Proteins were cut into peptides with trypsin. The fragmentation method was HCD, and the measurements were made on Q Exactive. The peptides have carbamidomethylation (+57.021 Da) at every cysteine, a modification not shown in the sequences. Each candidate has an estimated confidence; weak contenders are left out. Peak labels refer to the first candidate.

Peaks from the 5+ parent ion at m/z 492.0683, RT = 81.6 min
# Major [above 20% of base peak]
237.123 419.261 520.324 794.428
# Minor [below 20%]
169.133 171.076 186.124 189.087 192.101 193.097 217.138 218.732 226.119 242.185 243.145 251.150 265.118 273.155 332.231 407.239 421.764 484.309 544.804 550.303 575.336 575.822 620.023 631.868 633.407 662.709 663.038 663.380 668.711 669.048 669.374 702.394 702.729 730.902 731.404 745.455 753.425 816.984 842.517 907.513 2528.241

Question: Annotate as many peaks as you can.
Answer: 332.231 -> y3, 419.261 -> y4, 550.303 -> y5, 663.380 -> y6, 794.428 -> y7, 907.513 -> y8, 575.336 -> y10^2, 631.868 -> y11^2, 816.984 -> y14^2, 668.711 -> y17^3, 702.394 -> y18^3, 731.404 -> y19^3, 265.118 -> b2, 237.123 -> a2, 171.076 -> int ST-18, 186.124 -> int GK, 189.087 -> int ST, 242.185 -> int LK, 243.145 -> int NK, 273.155 -> int SGK, 484.309 -> int LKEL, 669.048 -> y17^3 M+1, 702.729 -> y18^3 M+1

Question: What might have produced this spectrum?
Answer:
1. TYSTEELKELLNKLMLMSGKK - 0.99
Probably co-isolated: HLGVILPAVMLALK (3+, m/z 492.31): 251.150 -> b2, 407.239 -> b4, 520.324 -> b5, 633.407 -> b6, 842.517 -> y8